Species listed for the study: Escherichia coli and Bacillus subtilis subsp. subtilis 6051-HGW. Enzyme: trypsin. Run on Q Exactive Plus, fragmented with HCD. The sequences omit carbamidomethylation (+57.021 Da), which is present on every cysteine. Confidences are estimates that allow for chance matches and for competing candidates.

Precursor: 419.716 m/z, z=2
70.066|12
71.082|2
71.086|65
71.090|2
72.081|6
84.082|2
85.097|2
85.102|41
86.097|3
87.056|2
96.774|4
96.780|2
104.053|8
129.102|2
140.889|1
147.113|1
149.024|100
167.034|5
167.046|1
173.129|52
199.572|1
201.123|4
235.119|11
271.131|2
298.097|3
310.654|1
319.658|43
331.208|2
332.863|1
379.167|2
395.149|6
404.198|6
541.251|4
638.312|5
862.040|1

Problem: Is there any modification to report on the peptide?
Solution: No.

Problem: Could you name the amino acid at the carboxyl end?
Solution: Lysine (K)

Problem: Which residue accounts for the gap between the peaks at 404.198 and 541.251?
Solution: Gap 137.053: histidine (H), residue mass 137.059.

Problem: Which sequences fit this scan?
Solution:
- SLPHCPK [0.95]

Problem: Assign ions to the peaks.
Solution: 147.113 y1, 404.198 y3, 541.251 y4, 271.131 y4 2+, 638.312 y5, 319.658 y5 2+, 201.123 b2, 129.102 y1-H2O, 173.129 a2, 395.149 internal PHC, 70.066 immonium P, 84.082 immonium K-NH3, 86.097 immonium L/I

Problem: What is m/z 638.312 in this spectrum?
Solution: m/z: 638.312 | Ion: y5 | Description: the last 5 residues (PHCPK), charge 1+

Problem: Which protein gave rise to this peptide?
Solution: Protein YjdM (yjdM, P0AFJ3, Escherichia coli), residues 2 to 8.